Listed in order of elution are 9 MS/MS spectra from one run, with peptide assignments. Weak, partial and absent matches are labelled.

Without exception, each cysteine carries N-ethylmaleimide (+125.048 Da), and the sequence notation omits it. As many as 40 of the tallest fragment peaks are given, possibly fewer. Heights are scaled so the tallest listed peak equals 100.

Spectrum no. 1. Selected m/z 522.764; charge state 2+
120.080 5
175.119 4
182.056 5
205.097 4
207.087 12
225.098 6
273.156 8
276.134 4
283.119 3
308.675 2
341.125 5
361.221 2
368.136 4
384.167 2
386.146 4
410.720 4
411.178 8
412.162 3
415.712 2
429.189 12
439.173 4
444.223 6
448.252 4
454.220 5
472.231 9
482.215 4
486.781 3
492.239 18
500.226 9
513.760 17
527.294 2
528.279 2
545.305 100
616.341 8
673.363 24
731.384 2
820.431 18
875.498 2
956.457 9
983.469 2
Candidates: {"AH[Oxidation]FGAPSSVR": "75%"}
Observed mass: 1043.513 Da
Annotated peaks:
120.080 5 F immonium
175.119 4 y1
182.056 5 ?
205.097 4 FG internal
207.087 12 b2-18
225.098 6 b2
273.156 8 y5^2
276.134 4 FGA internal
283.119 3 ?
308.675 2 y6^2
341.125 5 ?
361.221 2 y3
368.136 4 ?
384.167 2 ?
386.146 4 ?
410.720 4 y8^2
411.178 8 b4-18
412.162 3 ?
415.712 2 ?
429.189 12 b4
439.173 4 ?
444.223 6 ?
448.252 4 y4
454.220 5 ?
472.231 9 a5
482.215 4 b5-18
486.781 3 ?
492.239 18 ?
500.226 9 b5
513.760 17 parent-18^2
527.294 2 y5-18
528.279 2 y5-17
545.305 100 y5
616.341 8 y6
673.363 24 y7
731.384 2 ?
820.431 18 y8
875.498 2 ?
956.457 9 y9-17
983.469 2 ?

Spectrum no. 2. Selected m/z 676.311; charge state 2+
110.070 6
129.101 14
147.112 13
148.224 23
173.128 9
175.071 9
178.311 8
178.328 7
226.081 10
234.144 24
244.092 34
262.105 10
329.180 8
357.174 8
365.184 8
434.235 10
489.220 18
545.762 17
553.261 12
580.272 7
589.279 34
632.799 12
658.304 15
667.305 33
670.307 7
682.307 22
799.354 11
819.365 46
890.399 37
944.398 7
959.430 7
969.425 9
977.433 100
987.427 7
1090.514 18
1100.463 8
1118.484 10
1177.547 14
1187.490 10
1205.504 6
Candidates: {"SSSISAHESTMSK": "99%"}
Monoisotopic mass: 1350.6085 Da; Observed mass: 1350.607 Da; Peptide ends: one end was not made by the enzyme
Annotated peaks:
110.070 6 H immonium
129.101 14 y1-18
147.112 13 y1
148.224 23 ?
173.128 9 ?
175.071 9 b2
178.311 8 ?
178.328 7 ?
226.081 10 ?
234.144 24 y2
244.092 34 b3-18
262.105 10 b3
329.180 8 ?
357.174 8 b4-18
365.184 8 y3
434.235 10 ?
489.220 18 y9^2
545.762 17 y10^2
553.261 12 y5
580.272 7 y11-18^2
589.279 34 y11^2
632.799 12 y12^2
658.304 15 ?
667.305 33 parent-18^2
670.307 7 b7
682.307 22 y6
799.354 11 b8
819.365 46 y7
890.399 37 y8
944.398 7 ?
959.430 7 y9-18
969.425 9 b10-18
977.433 100 y9
987.427 7 b10
1090.514 18 y10
1100.463 8 b11-18
1118.484 10 b11
1177.547 14 y11
1187.490 10 b12-18
1205.504 6 b12

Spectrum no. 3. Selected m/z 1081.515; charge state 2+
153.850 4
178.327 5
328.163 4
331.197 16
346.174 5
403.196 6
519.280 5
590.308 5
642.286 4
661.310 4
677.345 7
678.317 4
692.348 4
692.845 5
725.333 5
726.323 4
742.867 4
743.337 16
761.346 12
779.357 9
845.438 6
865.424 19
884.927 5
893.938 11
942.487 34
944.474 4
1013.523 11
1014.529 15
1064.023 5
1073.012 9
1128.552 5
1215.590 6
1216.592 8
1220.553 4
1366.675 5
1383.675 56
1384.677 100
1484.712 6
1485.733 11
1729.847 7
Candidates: {"SSTTGPFTPASDAPPASASTPSK": "99%"}
Monoisotopic mass: 2161.0175 Da; Observed mass: 2161.015 Da
Annotated peaks:
153.850 4 ?
178.327 5 ?
328.163 4 PFT-18 internal
331.197 16 y3
346.174 5 PFT internal
403.196 6 TGPF internal
519.280 5 y5
590.308 5 y6
642.286 4 ?
661.310 4 ?
677.345 7 y7
678.317 4 b7
692.348 4 y15^2
692.845 5 y15^2 13C
725.333 5 ?
726.323 4 ?
742.867 4 y16^2
743.337 16 ?
761.346 12 b8-18
779.357 9 b8
845.438 6 y9
865.424 19 ?
884.927 5 y19-17^2
893.938 11 ?
942.487 34 y10
944.474 4 ?
1013.523 11 y11
1014.529 15 ?
1064.023 5 ?
1073.012 9 parent-17^2
1128.552 5 y12
1215.590 6 y13
1216.592 8 y13 13C
1220.553 4 b13
1366.675 5 ?
1383.675 56 y15
1384.677 100 ?
1484.712 6 y16
1485.733 11 ?
1729.847 7 ?

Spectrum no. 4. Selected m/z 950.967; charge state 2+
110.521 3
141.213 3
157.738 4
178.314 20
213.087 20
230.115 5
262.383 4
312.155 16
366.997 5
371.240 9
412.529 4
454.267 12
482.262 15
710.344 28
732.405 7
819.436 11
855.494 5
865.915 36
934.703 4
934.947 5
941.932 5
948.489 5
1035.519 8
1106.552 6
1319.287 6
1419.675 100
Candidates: {"GLPDVPESASESPTYPVR": "90%"}
Monoisotopic mass: 1899.9214 Da; Observed mass: 1899.919 Da; Peptide ends: one end was not made by the enzyme
Annotated peaks:
110.521 3 ?
141.213 3 ?
157.738 4 ?
178.314 20 ?
213.087 20 PD internal
230.115 5 ?
262.383 4 ?
312.155 16 PDV internal
366.997 5 ?
371.240 9 y3
412.529 4 ?
454.267 12 a5
482.262 15 b5
710.344 28 y13^2
732.405 7 y6
819.436 11 y7
855.494 5 ?
865.915 36 y16^2
934.703 4 ?
934.947 5 ?
941.932 5 ?
948.489 5 y8
1035.519 8 y9
1106.552 6 y10
1319.287 6 ?
1419.675 100 y13

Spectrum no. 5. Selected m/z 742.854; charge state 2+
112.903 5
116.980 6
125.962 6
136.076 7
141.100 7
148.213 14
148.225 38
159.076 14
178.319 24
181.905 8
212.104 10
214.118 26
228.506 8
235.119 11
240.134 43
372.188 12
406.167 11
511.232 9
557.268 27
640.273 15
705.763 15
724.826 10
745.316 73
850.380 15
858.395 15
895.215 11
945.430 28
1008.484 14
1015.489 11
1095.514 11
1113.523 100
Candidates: {"GTVNPASLPHEFES": "90%"}
Monoisotopic mass: 1483.6943 Da; Observed mass: 1483.693 Da; Peptide ends: one end was not made by the enzyme
Annotated peaks:
112.903 5 ?
116.980 6 ?
125.962 6 ?
136.076 7 ?
141.100 7 ?
148.213 14 ?
148.225 38 ?
159.076 14 b2
178.319 24 ?
181.905 8 ?
212.104 10 NP internal
214.118 26 VN internal
228.506 8 ?
235.119 11 PH internal
240.134 43 b3-18
372.188 12 b4
406.167 11 ?
511.232 9 PHEF internal
557.268 27 y10^2
640.273 15 PHEFE internal
705.763 15 ?
724.826 10 ?
745.316 73 y6
850.380 15 ?
858.395 15 y7
895.215 11 ?
945.430 28 y8
1008.484 14 ?
1015.489 11 ?
1095.514 11 y10-18
1113.523 100 y10

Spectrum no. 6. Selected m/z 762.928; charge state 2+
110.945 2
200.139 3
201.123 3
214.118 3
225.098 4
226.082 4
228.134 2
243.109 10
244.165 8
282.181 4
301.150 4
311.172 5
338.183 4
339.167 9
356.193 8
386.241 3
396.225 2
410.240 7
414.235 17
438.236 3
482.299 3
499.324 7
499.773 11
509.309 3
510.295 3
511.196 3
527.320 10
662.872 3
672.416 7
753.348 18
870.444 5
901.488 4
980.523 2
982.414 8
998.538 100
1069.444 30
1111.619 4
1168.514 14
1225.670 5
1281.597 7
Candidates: {"LSVNIPGGDGAGALRK": "90%"}
Monoisotopic mass: 1523.8420 Da; Observed mass: 1523.841 Da; Peptide ends: one end was not made by the enzyme
Annotated peaks:
110.945 2 ?
200.139 3 NI-28 internal
201.123 3 b2
214.118 3 VN internal
225.098 4 ?
226.082 4 ?
228.134 2 NI internal
243.109 10 ?
244.165 8 ?
282.181 4 b3-18
301.150 4 SVN internal
311.172 5 ?
338.183 4 ?
339.167 9 ?
356.193 8 ?
386.241 3 a4
396.225 2 b4-18
410.240 7 ?
414.235 17 b4
438.236 3 ?
482.299 3 ?
499.324 7 a5
499.773 11 y11^2
509.309 3 b5-18
510.295 3 b5-17
511.196 3 ?
527.320 10 b5
662.872 3 y14^2
672.416 7 y7
753.348 18 ?
870.444 5 ?
901.488 4 y10
980.523 2 y11-18
982.414 8 ?
998.538 100 y11
1069.444 30 ?
1111.619 4 y12
1168.514 14 ?
1225.670 5 y13
1281.597 7 ?

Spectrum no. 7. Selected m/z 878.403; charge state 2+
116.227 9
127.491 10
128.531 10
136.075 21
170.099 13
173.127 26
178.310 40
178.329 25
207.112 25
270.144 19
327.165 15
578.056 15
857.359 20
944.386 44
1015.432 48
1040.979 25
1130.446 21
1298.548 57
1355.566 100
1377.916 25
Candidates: {"SLSLGPADASGYACYR": "90%"}
Monoisotopic mass: 1754.7934 Da; Protein's organism: Rhodotorula toruloides; Observed mass: 1754.791 Da; Peptide ends: one end was not made by the enzyme
Annotated peaks:
116.227 9 ?
127.491 10 ?
128.531 10 ?
136.075 21 Y immonium
170.099 13 ?
173.127 26 a2
178.310 40 ?
178.329 25 ?
207.112 25 ?
270.144 19 b3-18
327.165 15 ?
578.056 15 ?
857.359 20 y6
944.386 44 y7
1015.432 48 y8
1040.979 25 ?
1130.446 21 y9
1298.548 57 y11
1355.566 100 y12
1377.916 25 ?

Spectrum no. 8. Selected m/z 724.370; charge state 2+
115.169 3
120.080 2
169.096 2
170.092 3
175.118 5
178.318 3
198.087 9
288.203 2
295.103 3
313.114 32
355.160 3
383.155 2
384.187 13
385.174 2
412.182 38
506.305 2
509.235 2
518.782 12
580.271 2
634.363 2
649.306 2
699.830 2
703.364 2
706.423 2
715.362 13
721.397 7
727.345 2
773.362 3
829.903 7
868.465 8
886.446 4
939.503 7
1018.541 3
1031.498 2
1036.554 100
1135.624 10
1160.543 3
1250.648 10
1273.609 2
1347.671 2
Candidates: {"QS[Dehydrated]DVPAFSQAFIR": "85%"}
Monoisotopic mass: 1446.7256 Da; Observed mass: 1446.725 Da
Annotated peaks:
115.169 3 ?
120.080 2 F immonium
169.096 2 PA internal
170.092 3 a2
175.118 5 y1
178.318 3 ?
198.087 9 b2
288.203 2 y2
295.103 3 b3-18
313.114 32 b3
355.160 3 ?
383.155 2 ?
384.187 13 a4
385.174 2 ?
412.182 38 b4
506.305 2 y4
509.235 2 b5
518.782 12 y9^2
580.271 2 b6
634.363 2 y5
649.306 2 ?
699.830 2 ?
703.364 2 ?
706.423 2 ?
715.362 13 parent-18^2
721.397 7 y6
727.345 2 b7
773.362 3 ?
829.903 7 ?
868.465 8 y7
886.446 4 ?
939.503 7 y8
1018.541 3 y9-18
1031.498 2 ?
1036.554 100 y9
1135.624 10 y10
1160.543 3 b11
1250.648 10 y11
1273.609 2 b12
1347.671 2 ?

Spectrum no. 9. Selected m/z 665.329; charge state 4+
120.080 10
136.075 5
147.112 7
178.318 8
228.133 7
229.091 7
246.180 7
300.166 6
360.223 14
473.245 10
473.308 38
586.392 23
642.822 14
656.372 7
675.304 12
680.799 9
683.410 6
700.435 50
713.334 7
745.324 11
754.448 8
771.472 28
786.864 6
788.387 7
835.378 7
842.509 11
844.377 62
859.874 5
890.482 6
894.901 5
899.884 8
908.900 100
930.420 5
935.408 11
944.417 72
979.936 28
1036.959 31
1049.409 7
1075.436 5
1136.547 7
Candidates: {"GGNVDALTRN[Deamidated]HGMTFDEAANILNVK": "75%", "GGN[Deamidated]VDALTRNHGMTFDEAANILNVK": "10%"}
The peaks do not settle the modification site.
Observed mass: 2657.287 Da
Annotated peaks, assuming the first:
120.080 10 F immonium
136.075 5 ?
147.112 7 y1
178.318 8 ?
228.133 7 NI internal
229.091 7 b3
246.180 7 y2
300.166 6 ?
360.223 14 y3
473.245 10 ?
473.308 38 y4
586.392 23 y5
642.822 14 ?
656.372 7 ?
675.304 12 ?
680.799 9 ?
683.410 6 y6-17
700.435 50 y6
713.334 7 b14^2
745.324 11 ?
754.448 8 y7-17
771.472 28 y7
786.864 6 b15^2
788.387 7 ?
835.378 7 b16-18^2
842.509 11 y8
844.377 62 b16^2
859.874 5 ?
890.482 6 ?
894.901 5 ?
899.884 8 ?
908.900 100 b17^2
930.420 5 ?
935.408 11 b18-18^2
944.417 72 b18^2
979.936 28 b19^2
1036.959 31 b20^2
1049.409 7 ?
1075.436 5 ?
1136.547 7 b11

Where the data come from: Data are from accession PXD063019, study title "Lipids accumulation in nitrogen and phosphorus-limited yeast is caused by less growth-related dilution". Organisms in this study: Yarrowia lipolytica and Rhodotorula toruloides. Conditions of this sample: strain: IFO0880; material: cells; method: label-free data-dependent acquisition, Orbitrap Fusion Lumos. The peptides come from proteins digested with trypsin. Fragmentation mode: HCD.